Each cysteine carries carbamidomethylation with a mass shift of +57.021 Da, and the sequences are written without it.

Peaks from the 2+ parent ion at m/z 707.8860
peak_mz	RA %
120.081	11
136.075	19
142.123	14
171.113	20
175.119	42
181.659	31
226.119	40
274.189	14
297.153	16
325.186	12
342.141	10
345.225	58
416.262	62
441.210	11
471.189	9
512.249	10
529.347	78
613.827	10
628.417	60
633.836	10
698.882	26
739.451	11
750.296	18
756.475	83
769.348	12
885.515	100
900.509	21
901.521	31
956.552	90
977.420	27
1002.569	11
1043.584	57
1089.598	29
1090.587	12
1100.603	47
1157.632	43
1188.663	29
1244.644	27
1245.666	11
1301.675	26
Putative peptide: LGSGGSAEQVLAAVR
Conf.: 99%
Molecular formula: C59H103N19O21; Precursor mass error: -0.1 ppm; Explained intensity: 70%; Bonds covered: 14 of 14; Termini: one end was not made by the enzyme
Assignments: b2 (171.113), y1 (175.119), y2 (274.189), b4-H2O (297.153), y3 (345.225), y4 (416.262), b6-H2O (441.210), b7-H2O (512.249), y5 (529.347), y13-H2O++ (613.827), y6 (628.417), parent-H2O++ (698.882), y7-NH3 (739.451), y7 (756.475), b9-H2O (769.348), y8 (885.515), y9 (956.552), y10 (1043.584), y11 (1100.603), y12 (1157.632), y14 (1301.675)

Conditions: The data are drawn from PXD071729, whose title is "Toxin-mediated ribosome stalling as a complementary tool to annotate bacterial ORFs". The sample originates from Mycobacterium tuberculosis H37Rv. Enzymatic digestion was performed using trypsin. MS/MS acquired on Orbitrap Eclipse.